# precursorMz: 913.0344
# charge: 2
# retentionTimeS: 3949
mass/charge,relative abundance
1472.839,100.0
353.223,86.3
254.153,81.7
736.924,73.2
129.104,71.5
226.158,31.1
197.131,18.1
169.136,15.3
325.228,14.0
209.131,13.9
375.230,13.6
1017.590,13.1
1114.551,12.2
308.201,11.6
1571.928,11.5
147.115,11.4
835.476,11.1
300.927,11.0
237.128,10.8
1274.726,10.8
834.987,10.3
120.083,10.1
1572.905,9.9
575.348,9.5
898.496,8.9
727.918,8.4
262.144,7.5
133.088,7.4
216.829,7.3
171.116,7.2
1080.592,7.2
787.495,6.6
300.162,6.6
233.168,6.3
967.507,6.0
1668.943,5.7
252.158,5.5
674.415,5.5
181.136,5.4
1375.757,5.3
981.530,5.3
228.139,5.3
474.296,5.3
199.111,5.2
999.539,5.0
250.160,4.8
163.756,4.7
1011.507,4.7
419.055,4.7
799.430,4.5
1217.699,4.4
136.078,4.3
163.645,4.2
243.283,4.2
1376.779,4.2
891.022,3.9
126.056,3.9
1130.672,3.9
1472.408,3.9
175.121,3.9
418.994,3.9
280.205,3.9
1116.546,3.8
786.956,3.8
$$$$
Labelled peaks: 1472.839 = y14, 353.223 = b3, 254.153 = b2, 736.924 = y14^2, 129.104 = a1, 226.158 = a2, 197.131 = int. PV, 169.136 = int. PV-CO, 325.228 = a3, 375.230 = y3, 1017.590 = y9, 1571.928 = y15, 147.115 = y1, 1274.726 = y12, 834.987 = y16^2, 575.348 = y5, 727.918 = y14-H2O^2, 262.144 = y2, 171.116 = int. PT-CO, 787.495 = y7, 1668.943 = y16, 674.415 = y6, 1375.757 = y13, 474.296 = y4, 199.111 = int. PT, 1217.699 = y11, 1130.672 = y10
Candidate peptides:
* [+57.0215]-VPVPTGSLTELVTVLDK (90%)
Formula: C82H141N19O27
Cleavages seen: 15 of 16
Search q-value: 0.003
Order not fixed by the main ion series: T9-E10

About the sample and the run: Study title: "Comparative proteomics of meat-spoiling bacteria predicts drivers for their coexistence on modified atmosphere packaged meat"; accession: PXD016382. Sample details: material: bacterial cells; medium: meat simulation medium; time: exponential growth phase. The protease here was trypsin. Mass spectrometer Q Exactive HF-X, fragmentation HCD.